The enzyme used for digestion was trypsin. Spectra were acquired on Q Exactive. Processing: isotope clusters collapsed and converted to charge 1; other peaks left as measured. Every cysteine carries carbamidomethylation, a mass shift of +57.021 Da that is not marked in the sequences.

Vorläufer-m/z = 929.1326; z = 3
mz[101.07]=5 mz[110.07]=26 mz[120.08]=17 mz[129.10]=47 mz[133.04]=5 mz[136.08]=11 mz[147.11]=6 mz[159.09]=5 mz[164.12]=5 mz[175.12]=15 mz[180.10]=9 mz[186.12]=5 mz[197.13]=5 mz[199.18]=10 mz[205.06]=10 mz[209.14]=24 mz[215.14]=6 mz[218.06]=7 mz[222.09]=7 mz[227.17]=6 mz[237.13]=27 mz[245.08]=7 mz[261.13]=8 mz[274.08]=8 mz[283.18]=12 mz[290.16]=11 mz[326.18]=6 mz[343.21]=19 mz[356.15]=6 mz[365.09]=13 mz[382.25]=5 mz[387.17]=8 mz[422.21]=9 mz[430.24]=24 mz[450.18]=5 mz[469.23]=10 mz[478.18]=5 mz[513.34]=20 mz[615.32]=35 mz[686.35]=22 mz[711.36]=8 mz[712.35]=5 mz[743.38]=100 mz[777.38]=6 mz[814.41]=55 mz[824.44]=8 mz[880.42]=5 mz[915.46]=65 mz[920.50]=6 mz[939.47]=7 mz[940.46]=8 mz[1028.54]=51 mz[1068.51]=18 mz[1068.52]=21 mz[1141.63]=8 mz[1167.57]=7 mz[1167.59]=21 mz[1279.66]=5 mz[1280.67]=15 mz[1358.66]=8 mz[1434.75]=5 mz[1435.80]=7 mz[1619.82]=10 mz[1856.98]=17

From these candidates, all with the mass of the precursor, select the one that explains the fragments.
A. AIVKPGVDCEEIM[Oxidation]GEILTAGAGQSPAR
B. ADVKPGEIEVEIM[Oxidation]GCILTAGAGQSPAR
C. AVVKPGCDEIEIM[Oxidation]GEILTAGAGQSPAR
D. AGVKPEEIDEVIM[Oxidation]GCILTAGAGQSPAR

D

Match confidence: near certain
Interpreted peaks: 101.07 [a2] | 133.04 [C(cam) immonium] | 175.12 [y1] | 197.13 [LT-H2O internal] | 199.18 [IL-CO internal] | 205.06 [M[Oxidation]G internal] | 215.14 [LT internal] | 218.06 [GC internal] | 227.17 [IL internal] | 245.08 [DE internal] | 261.13 [IM[Oxidation] internal] | 326.18 [y3-NH3] | 343.21 [y3] | 356.15 [PEE internal] | 365.09 [M[Oxidation]GC internal] | 382.25 [GVKP internal] | 430.24 [y4] | 478.18 [IM[Oxidation]GC internal] | 615.32 [y6] | 686.35 [y7] | 711.36 [b7] | 743.38 [y8] | 814.41 [y9] | 824.44 [b8] | 915.46 [y10] | 939.47 [b9] | 1028.54 [y11] | 1068.52 [b10] | 1141.63 [y12] | 1167.59 [b11] | 1280.67 [b12]